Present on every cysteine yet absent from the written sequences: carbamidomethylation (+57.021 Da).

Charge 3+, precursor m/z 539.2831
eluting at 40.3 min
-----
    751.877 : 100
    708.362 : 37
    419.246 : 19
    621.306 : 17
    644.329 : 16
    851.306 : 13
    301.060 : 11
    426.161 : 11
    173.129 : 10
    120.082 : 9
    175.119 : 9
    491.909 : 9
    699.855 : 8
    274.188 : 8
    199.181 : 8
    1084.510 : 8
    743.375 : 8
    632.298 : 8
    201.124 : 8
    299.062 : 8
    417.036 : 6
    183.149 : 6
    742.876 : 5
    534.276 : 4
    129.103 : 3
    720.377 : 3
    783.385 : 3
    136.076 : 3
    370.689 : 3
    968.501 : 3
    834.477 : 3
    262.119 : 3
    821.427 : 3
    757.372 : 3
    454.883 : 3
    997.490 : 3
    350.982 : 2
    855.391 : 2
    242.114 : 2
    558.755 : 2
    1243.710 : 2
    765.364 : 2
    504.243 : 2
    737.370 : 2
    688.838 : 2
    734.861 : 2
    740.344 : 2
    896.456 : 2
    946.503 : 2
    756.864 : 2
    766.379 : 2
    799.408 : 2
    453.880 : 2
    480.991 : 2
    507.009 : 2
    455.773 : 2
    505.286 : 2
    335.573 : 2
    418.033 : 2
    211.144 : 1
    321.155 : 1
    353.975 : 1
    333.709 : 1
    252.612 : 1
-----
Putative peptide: ISQYRFTVSDLMR - 99%
Modifications: none; Calculated monoisotopic mass: 1614.8188 Da; Error: +5.4 ppm; Explained intensity: 61%; From protein: Cyclin-G1 (CCNG1, P51959)
Fragment ions:
120.08,F immonium
136.08,Y immonium
173.13,a2+
175.12,y1+
201.12,b2+
419.25,y3+
534.28,y4+
621.31,y5+
644.33,y10++
699.86,y11-NH3++
708.36,y11++
720.38,y6+
742.88,y12-H2O++
743.38,y12-NH3++
751.88,y12++
821.43,y7+
896.46,b7+
968.50,y8+

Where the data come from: Origin (species): Homo sapiens. Cleaved with trypsin. Ions fragmented via HCD.